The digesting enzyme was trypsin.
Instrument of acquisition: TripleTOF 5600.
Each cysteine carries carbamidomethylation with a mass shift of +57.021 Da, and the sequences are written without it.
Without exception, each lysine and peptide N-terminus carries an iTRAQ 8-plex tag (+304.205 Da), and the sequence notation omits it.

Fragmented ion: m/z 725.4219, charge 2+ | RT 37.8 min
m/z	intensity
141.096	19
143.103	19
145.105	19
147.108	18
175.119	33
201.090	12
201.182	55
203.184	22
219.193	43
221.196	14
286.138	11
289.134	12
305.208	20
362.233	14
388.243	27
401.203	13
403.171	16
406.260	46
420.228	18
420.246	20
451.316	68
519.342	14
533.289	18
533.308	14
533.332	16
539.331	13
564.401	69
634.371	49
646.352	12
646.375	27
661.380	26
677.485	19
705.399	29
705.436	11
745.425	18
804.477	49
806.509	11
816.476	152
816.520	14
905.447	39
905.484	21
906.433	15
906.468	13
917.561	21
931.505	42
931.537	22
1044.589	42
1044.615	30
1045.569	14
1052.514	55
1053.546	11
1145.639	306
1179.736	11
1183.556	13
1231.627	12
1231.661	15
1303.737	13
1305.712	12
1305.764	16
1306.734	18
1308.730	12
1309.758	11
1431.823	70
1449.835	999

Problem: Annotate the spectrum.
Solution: y1 175.119; y4 533.289; y5 646.375; y7 816.476; y8 931.505; y9 1044.589; b1 406.260; b2 519.342; b3 634.371; b4 705.399; b5 804.477; b6 917.561; y2-NH3 289.134; y3-NH3 403.171; precursor 1449.835

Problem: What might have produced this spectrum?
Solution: TLDAVLLNMR
Conf.: 99%
Likely interfering peptide: DLQEDFMGGAEIIK, 3+, precursor 725.39. Ions: y1 451.316; y2 564.401; b3 661.380; y3 677.485; b5 905.447; b6 1052.514; b7 1183.556